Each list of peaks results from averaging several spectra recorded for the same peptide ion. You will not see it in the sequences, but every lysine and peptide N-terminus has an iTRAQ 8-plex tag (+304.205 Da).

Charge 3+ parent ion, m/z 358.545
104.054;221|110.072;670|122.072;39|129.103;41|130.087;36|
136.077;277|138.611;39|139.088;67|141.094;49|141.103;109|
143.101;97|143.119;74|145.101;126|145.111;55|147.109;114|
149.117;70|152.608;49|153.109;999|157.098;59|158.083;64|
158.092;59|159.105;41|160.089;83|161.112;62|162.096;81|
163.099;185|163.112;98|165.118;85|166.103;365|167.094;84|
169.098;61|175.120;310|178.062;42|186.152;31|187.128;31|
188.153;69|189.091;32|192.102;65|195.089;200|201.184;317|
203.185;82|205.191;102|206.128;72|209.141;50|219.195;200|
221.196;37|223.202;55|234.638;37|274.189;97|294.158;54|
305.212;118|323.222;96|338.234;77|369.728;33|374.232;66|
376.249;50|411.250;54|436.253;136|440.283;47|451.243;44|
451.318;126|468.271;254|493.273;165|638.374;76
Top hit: MGIGHVR
Confidence: 0.99
Not ruled out: nothing close
Molecular formula: C39[13C]7H80N15[15N]O11S
Theoretical neutral mass: 1072.6118 Da
From protein: Amidophosphoribosyltransferase (purF, P0AG16)
Protein positions: 68-74
Species: Escherichia coli
Stretches of unproven order: none
Annotated peaks: 175.120 is y1 | 274.189 is y2 | 411.250 is y3 | 206.128 is y3^2 | 468.271 is y4 | 234.638 is y4^2 | 638.374 is y6 | 436.253 is b1 | 493.273 is b2 | 158.092 is y1-NH3 | 451.243 is y4-NH3 | 294.158 is internal-GHV | 104.054 is imm. M | 110.072 is imm. H | 305.212 is tag ion

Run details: The sample is from Escherichia coli. Ion dissociation was performed by HCD.